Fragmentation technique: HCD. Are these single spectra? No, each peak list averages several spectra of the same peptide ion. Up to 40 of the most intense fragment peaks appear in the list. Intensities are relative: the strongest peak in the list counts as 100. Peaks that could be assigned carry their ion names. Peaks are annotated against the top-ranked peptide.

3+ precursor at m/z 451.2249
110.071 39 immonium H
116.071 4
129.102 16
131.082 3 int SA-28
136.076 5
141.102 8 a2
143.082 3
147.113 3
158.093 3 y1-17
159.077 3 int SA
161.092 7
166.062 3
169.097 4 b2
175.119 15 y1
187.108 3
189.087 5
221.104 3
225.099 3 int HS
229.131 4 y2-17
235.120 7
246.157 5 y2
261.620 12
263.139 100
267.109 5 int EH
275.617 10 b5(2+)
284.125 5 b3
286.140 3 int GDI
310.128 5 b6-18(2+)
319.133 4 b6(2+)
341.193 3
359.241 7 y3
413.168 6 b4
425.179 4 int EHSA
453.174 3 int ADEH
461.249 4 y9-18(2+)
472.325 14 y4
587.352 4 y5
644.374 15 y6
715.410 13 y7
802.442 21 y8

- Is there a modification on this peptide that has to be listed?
  No modifications to list.

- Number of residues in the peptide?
  It contains 13 residues.

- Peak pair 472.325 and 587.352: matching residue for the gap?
  Gap: 115.027 | Match: aspartate (D) | Residue mass: 115.027

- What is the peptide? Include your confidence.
  PADEHSAGDIIAR 99%

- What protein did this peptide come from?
  Protein phosphatase CheZ (cheZ, P0A9H9), residues 8 to 20.

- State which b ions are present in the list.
  b2, b3, b4, b5 and b6.

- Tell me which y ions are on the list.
  y1, y2, y3, y4, y5, y6, y7 and y8.